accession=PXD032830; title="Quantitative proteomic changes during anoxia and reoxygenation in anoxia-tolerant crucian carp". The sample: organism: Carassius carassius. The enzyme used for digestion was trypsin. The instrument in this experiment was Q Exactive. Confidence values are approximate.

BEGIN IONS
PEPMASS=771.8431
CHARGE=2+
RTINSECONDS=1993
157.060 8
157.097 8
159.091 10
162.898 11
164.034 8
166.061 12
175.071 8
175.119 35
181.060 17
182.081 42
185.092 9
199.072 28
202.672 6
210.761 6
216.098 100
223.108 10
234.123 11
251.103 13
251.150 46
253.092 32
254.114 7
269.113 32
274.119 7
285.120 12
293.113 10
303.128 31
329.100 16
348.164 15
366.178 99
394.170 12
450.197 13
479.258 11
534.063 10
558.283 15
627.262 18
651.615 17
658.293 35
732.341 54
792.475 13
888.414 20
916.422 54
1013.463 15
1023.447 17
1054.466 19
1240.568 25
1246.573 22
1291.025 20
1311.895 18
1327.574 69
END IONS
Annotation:
* 157.060 = internal SS-H2O
* 157.097 = internal PS-CO
* 159.091 = immonium W
* 175.071 = internal SS
* 182.081 = y(1)
* 185.092 = internal PS
* 199.072 = b(2)-NH3
* 216.098 = b(2)
* 251.103 = y(2)-H2O
* 269.113 = y(2)
* 274.119 = internal SW
* 285.120 = b(3)-H2O
* 303.128 = b(3)
* 450.197 = b(8)-NH3^2
* 627.262 = y(6)
* 732.341 = b(6)
* 916.422 = b(8)
* 1013.463 = b(9)
* 1054.466 = y(10)
* 1240.568 = y(11)
* 1327.574 = y(12)
Potential peptides: {"SQSWSRPSPSSSSY": "high"}
Modified residues: none; Theoretical neutral mass: 1541.6746 Da; Error: -1.9 ppm; Backbone bonds with an ion: 8 of 13; Neutral mass: 1541.672 Da; Termini: one end was not made by the enzyme; Stretches of unproven order: S1-Q2, S5-R6, P7-S8